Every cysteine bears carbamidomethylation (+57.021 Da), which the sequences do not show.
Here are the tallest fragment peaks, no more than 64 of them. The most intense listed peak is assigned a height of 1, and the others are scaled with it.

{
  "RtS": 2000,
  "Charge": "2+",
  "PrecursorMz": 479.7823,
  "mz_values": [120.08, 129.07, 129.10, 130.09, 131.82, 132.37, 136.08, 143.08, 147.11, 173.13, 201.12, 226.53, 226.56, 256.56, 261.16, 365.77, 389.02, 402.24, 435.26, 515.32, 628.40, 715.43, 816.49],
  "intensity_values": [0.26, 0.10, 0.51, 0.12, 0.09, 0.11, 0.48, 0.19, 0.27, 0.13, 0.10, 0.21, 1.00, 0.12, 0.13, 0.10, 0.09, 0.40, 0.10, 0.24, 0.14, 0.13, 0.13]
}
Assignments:
y1: 147.11
y4: 402.24
y5: 515.32
y6: 628.40
y7: 715.43
y8: 816.49
b2: 143.08
y1-18: 129.10
y1-17: 130.09
y2-17: 201.12
y9-18^2+: 435.26
Match: AATSLLPSAK 99%
Modified residues: none
Molecular formula: C42H75N11O14
Monoisotopic mass: 957.5495 Da
Precursor error: +0.6 ppm
Share of listed intensity explained: 45%
Cleavages seen: 6 of 9

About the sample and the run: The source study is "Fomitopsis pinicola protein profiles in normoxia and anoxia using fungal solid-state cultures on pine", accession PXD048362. Sample organism: Fomitopsis pinicola. The proteins were cleaved with trypsin. Spectrometer: Orbitrap Exploris 480.